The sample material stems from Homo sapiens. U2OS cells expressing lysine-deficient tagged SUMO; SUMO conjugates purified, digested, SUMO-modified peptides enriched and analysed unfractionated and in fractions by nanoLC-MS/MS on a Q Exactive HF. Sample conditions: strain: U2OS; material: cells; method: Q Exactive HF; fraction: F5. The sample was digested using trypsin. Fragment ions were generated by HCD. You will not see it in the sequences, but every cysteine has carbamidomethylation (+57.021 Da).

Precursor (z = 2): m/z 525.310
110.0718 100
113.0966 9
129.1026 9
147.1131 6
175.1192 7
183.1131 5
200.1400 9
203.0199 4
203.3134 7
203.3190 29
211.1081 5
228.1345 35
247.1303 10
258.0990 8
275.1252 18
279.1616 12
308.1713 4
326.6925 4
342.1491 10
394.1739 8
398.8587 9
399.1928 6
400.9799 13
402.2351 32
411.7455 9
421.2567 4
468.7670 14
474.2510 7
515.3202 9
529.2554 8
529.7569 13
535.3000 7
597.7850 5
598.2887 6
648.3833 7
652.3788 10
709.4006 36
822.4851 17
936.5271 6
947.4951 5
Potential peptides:
- LNIGHLPSAK | 0.99
Mods: none | Molecular formula: C47H80N14O13 | Explained intensity: 62% | From protein: ZZ-type zinc finger-containing protein 3 (ZZZ3, Q8IYH5) | Observed mass: 1048.605 Da | Order not fixed by the main ion series: P7-A9
Marked peaks: [(110.0718, "imm(H)"), (709.4006, "y7"), (228.1345, "b2"), (402.2351, "y4"), (822.4851, "y8"), (468.7670, "y9++"), (652.3788, "y6"), (129.1026, "y1-H2O"), (515.3202, "y5"), (411.7455, "y8++"), (200.1400, "a2"), (535.3000, "b5"), (648.3833, "b6"), (147.1131, "y1"), (936.5271, "y9"), (211.1081, "b2-NH3"), (326.6925, "y6++"), (308.1713, "internal-IGH"), (421.2567, "internal-IGHL")]